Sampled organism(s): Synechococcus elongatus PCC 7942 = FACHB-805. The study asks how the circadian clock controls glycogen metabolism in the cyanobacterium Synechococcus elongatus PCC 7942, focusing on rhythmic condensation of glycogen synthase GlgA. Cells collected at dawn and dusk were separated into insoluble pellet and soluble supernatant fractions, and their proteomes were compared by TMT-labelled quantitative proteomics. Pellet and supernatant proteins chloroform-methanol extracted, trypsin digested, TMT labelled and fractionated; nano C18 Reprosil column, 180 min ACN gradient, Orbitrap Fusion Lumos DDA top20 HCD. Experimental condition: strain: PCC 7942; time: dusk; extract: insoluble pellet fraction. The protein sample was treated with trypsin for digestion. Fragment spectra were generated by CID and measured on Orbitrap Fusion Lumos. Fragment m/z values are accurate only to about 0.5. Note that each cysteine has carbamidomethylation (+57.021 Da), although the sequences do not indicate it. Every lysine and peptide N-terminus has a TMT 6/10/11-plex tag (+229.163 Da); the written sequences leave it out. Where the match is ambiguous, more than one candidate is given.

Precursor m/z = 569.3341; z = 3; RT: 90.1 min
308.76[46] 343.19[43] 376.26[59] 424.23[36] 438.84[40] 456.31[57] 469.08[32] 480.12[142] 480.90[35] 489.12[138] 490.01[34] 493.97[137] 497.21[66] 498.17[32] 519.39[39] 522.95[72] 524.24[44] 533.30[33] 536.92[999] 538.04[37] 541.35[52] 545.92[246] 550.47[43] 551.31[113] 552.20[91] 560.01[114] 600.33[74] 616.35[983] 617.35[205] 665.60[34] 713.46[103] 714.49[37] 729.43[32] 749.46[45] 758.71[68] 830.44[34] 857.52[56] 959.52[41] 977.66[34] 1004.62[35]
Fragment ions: 536.92 b8-H2O++, 616.35 y5, 545.92 b8++, 617.35 y5 iso1, 489.12 b7++ or y8-NH3++, 713.46 b5, 600.33 b4, 497.21 y8++, 308.76 y5++, 959.52 b7-H2O, 438.84 b6++, 519.39 y4, 714.49 b5 iso1, 977.66 b7, 830.44 y7, 729.43 y6
Peptide: VGTLLYTLPACLR
Reliability: 99%
Share of listed intensity explained: 68%
Backbone bonds with an ion: 6 of 12
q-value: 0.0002
Protein match: Glycosyltransferase 2-like domain-containing protein (Synpcc7942_0053, Q31S84)
Location: 14-26
Organism: Synechococcus elongatus
Neutral mass: 1704.980 Da
Order not shown by the fragments: V1-L4, A10-R13